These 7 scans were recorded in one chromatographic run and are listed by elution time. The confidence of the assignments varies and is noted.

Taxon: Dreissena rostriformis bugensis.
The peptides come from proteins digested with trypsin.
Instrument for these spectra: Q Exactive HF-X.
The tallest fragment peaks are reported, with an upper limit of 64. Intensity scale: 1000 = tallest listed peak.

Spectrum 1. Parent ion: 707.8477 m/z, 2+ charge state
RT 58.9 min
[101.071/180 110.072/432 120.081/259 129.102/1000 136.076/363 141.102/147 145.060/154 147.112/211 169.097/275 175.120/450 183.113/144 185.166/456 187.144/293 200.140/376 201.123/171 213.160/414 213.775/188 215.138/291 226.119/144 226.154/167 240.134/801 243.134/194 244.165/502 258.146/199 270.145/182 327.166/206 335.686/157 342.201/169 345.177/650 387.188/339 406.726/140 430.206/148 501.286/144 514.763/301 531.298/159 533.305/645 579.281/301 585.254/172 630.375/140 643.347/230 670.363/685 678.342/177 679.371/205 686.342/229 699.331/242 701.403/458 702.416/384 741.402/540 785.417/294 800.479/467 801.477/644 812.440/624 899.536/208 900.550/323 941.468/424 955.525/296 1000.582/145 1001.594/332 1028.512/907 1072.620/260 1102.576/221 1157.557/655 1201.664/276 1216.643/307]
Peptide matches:
  (+43.01)-TIESEAAHGTVTR (confidence 85%)
Peak labels:
y1 175.120
y5 533.305
y6 670.363
y6++ 335.686
y7 741.402
y8 812.440
y8++ 406.726
y10 1028.512
y10++ 514.763
y11 1157.557
y11++ 579.281
b1 145.060
b2 258.146
b3 387.188
b2-H2O 240.134
b5-H2O 585.254
precursor-NH3++ 699.331
imm(H) 110.072

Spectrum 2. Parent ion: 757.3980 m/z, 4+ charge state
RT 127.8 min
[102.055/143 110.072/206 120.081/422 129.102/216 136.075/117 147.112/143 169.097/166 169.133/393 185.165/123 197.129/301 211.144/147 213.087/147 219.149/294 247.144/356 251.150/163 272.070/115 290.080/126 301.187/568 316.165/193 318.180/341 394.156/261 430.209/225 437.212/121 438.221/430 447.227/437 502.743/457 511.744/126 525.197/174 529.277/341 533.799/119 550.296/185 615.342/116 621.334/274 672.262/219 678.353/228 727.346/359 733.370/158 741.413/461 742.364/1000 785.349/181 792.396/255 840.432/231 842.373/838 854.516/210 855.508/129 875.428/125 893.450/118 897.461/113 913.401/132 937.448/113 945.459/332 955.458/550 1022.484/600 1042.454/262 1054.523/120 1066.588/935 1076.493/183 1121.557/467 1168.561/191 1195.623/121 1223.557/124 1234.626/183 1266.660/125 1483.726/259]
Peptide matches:
  HIADLAGNTEVILPVPAFNVIN(+0.98)GGSHAGNK (confidence 99%)
Peak labels:
y1 147.112
y3 318.180
y8 727.346
y9 842.373
y10 955.458
y11 1054.523
y12 1168.561
y15 1483.726
y15++ 742.364
y17++ 840.432
b2 251.150
b4 437.212
b5 550.296
b6 621.334
b7 678.353
b8 792.396
b9 893.450
b9++ 447.227
b10 1022.484
b10++ 511.744
b11 1121.557
b12 1234.626
y1-H2O 129.102
y10-H2O 937.448
y15-H2O++ 733.370
b9-H2O 875.428
b9-H2O++ 438.221
b10-H2O++ 502.743
internal PA 169.097
internal PV-CO 169.133
internal PV 197.129
internal LP 211.144
internal PAF 316.165
internal PAFN 430.209
internal PAFNV 529.277
imm(E) 102.055
imm(H) 110.072
imm(F) 120.081

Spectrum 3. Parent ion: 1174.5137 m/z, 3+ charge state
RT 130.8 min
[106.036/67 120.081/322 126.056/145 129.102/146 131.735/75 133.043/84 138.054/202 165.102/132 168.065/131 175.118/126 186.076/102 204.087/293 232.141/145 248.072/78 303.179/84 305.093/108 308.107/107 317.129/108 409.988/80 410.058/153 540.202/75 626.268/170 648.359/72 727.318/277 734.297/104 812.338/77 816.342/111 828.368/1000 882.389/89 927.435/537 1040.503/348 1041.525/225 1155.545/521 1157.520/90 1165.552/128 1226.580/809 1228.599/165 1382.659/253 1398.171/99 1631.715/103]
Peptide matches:
  FC(+57.02)EAFYHGSSQSTFLESC(+57.02)GVADLVTTC(+57.02)YAGR at M+1 (confidence 90%)
Peak labels:
y1 175.118
y2 232.141
y3 303.179
y5 626.268
y6 727.318
y7 828.368
y8 927.435
y10 1155.545
y11 1226.580
y13 1382.659
b2 308.107
b14-H2O++ 816.342
internal SC(+57.02)G 305.093
internal C(+57.02)GV 317.129
imm(F) 120.081
imm(C(cam)) 133.043

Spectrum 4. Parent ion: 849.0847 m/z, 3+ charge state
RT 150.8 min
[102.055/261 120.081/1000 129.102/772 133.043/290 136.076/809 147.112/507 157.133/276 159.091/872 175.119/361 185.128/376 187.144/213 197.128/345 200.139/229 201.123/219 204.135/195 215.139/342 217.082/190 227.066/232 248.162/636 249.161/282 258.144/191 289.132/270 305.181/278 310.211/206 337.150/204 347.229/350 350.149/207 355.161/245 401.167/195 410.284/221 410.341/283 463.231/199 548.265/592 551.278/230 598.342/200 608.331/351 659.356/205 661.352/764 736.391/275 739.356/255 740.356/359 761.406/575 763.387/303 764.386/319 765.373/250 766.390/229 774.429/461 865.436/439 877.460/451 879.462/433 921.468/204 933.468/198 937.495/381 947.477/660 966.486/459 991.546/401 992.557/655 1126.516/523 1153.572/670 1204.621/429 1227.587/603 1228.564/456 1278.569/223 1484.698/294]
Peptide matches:
  KC(+57.02)PVLYWLSGLTC(+57.02)TEQNFVTK at M+1 (confidence 90%)
Peak labels:
y1 147.112
y2 248.162
y3 347.229
y5 608.331
y6 736.391
y7 865.436
y8 966.486
y9 1126.516
y10 1227.587
y13 1484.698
b2 289.132
b5 598.342
b6 761.406
b7 947.477
b10 1204.621
b11++ 659.356
y1-H2O 129.102
internal LSG 258.144
internal PVL 310.211
internal LYW 463.231
imm(E) 102.055
imm(F) 120.081
imm(C(cam)) 133.043
imm(Y) 136.076
imm(W) 159.091

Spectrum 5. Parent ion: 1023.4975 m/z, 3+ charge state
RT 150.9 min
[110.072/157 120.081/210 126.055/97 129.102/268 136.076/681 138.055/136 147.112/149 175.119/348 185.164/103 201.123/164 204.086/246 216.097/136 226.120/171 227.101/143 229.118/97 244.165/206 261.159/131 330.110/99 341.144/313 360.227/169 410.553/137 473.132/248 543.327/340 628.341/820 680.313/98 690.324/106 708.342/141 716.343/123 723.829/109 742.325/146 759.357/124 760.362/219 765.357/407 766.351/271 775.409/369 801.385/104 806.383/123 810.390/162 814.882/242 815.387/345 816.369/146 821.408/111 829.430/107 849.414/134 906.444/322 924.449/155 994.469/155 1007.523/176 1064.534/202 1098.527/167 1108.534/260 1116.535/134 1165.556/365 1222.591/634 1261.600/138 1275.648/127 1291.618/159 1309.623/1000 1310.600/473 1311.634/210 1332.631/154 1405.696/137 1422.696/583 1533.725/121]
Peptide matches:
  C(+39.99)DVDIRKDLYANTVLSGGTTMFPGIADR (confidence 70%)
Peak labels:
y1 175.119
y6 628.341
y7 775.409
y8 906.444
y10 1108.534
y11 1165.556
y12 1222.591
y13 1309.623
y14 1422.696
b4 473.132
b6 742.325
b9 1098.527
b10 1261.600
b11 1332.631
b12++ 723.829
y13-H2O 1291.618
y14-NH3 1405.696
b13-H2O++ 765.357
b14-H2O++ 814.882
b14-NH3++ 815.387
a3 330.110
internal TV 201.123
internal NT 216.097
internal DI 229.118
imm(F) 120.081
imm(Y) 136.076

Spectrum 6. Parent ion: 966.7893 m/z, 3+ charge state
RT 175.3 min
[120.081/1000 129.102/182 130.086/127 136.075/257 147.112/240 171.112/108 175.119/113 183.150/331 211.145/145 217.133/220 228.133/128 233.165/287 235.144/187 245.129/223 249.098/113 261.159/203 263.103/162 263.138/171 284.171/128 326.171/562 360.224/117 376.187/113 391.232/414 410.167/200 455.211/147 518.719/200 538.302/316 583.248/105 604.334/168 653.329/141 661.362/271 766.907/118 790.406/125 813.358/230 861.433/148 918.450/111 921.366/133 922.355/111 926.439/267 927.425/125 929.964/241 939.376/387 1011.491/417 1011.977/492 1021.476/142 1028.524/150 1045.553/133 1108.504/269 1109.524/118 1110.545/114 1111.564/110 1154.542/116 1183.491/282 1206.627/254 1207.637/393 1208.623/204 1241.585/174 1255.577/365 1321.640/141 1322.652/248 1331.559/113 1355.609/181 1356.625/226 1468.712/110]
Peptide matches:
  EHLTNDNDPFFVLNSDIIC(+57.02)DFPFK at M+1 (confidence 99%)
Peak labels:
y1 147.112
y3 391.232
y4 538.302
y5 653.329
y6 813.358
y7 926.439
y9 1154.542
y10 1241.585
y11 1355.609
y12 1468.712
b8 939.376
b9++ 518.719
b10 1183.491
y1-H2O 129.102
y1-NH3 130.086
y7-NH3++ 455.211
b2-H2O 249.098
b8-H2O 921.366
b8-NH3 922.355
b10-H2O++ 583.248
internal FVL 360.224
imm(F) 120.081

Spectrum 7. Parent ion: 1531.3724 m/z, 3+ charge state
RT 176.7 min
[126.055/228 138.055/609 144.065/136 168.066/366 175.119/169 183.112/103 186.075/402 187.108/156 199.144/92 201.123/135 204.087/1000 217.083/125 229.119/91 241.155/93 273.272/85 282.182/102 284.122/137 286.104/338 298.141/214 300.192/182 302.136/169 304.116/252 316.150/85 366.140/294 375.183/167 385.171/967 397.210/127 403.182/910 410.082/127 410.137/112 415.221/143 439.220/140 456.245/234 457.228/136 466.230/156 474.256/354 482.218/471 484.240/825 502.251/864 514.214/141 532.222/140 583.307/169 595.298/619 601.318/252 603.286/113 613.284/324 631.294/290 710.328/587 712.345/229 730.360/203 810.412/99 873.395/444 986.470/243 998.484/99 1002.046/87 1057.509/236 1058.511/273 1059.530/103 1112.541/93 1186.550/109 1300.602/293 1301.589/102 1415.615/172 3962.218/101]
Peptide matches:
  VSDTVVEPYNATLSIHQLVEN(+0.98)TDETFC(+57.02)IDNEALYDIC(+57.02)FR (confidence 35%)
  VSDTVVEPYN(+0.98)ATLSIHQLVENTDETFC(+57.02)IDNEALYDIC(+57.02)FR (confidence 35%)
  VSDTVVEPYNATLSIHQLVENTDETFC(+57.02)IDNEALYDIC(+57.02)FR at M+1 (confidence 10%)
  VSDTVVEPYNATLSIHQ(+0.98)LVENTDETFC(+57.02)IDNEALYDIC(+57.02)FR (confidence 10%)
Peak labels (first sequence):
y1 175.119
y3 482.218
y4 595.298
y5 710.328
y6 873.395
y7 986.470
y8 1057.509
y9 1186.550
y10 1300.602
y11 1415.615
b2 187.108
b3 302.136
b4 403.182
b5 502.251
b6 601.318
b7 730.360
b3-H2O 284.122
b4-H2O 385.171
b5-H2O 484.240
b6-H2O 583.307
b7-H2O 712.345
a5 474.256
internal TV-H2O 183.112
internal VV 199.144
internal TV 201.123
internal DT 217.083
internal VE 229.119
internal TVV-H2O 282.182
internal SDT-H2O 286.104
internal DTV-H2O 298.141
internal TVV 300.192
internal SDT 304.116
internal DTV 316.150
internal DTVV 415.221
internal LVEN(+0.98) 457.228
y8 13C 1058.511